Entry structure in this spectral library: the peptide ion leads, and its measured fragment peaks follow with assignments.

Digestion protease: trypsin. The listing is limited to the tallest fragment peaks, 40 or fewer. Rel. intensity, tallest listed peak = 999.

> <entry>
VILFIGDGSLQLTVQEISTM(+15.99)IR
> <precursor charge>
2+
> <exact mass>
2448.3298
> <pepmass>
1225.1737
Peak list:
129.102=400
138.055=181
174.158=463
185.164=188 = a2
204.086=189
213.160=518 = b2
233.165=154 = internal-LF-CO
261.160=190 = internal-LF
326.244=745 = b3
360.227=146
374.245=218 = internal-ILF
445.320=294 = a4
473.314=689 = b4
536.286=159 = y4
558.330=148
623.317=649 = y5
671.333=138
736.406=258 = y6
758.429=137
865.444=333 = y7
884.492=173 = b9-H2O
902.483=172 = b9
929.505=156 = y8-CH4SO
971.518=140
993.502=819 = y8
1077.512=171
1092.565=458 = y9
1129.616=257 = y10-CH4SO
1143.629=180 = b11
1193.619=999 = y10
1206.593=165
1242.696=197
1306.708=713 = y11
1416.746=158 = y12-H2O
1434.754=678 = y12
1691.908=247 = y15
1806.933=179 = y16
1862.951=564
1977.041=148 = y18
2430.246=168
END
Confidence: near certain

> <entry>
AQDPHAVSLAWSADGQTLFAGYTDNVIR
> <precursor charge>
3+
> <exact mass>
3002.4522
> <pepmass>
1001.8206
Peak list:
130.066=119
159.090=347 = imm. W
174.158=185
175.119=83 = y1
187.126=112
268.165=228
472.262=83
479.191=97
481.208=296
501.316=167 = y4
616.334=122 = y5
676.381=118
717.387=253 = y6
719.343=210 = b7
772.379=435
806.385=96 = b8
849.386=87
862.442=93 = y7-H2O
867.389=161
873.419=157
880.448=176 = y7
901.450=121 = b9-H2O
912.419=138
919.456=177 = b9
930.451=605
937.473=989 = y8
984.464=84
986.588=120
990.499=441 = b10
1008.511=805 = y9
1097.483=140
1098.514=89
1116.527=608
1155.579=999 = y10
1176.580=218 = b11
1268.663=415 = y11
1369.713=318 = y12
1401.712=89
1717.797=197 = b17-H2O
2236.087=185
END
Confidence: near certain

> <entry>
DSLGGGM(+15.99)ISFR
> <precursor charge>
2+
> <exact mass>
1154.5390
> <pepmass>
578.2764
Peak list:
102.056=58
110.071=252
120.081=153 = imm. F
129.100=431
130.068=102
136.075=241
147.099=137
156.104=127
159.091=93
171.135=184
175.095=229
183.134=66
185.098=84
199.129=48
201.122=51
203.067=159 = b2
242.161=48
244.130=53
267.109=104
270.145=52
298.138=135 = b3-H2O
322.185=45 = y2
356.068=59
366.178=117
394.170=62
409.220=148 = y3
451.268=103
479.262=229
522.304=97 = y4
532.269=65
550.320=114
633.814=100
662.360=88 = y6-CH4SO
719.383=269 = y7-CH4SO
726.365=78 = y6
776.405=999 = y8-CH4SO
783.382=246 = y7
840.403=804 = y8
889.490=94 = y9-CH4SO
953.483=56 = y9
END
Confidence: near certain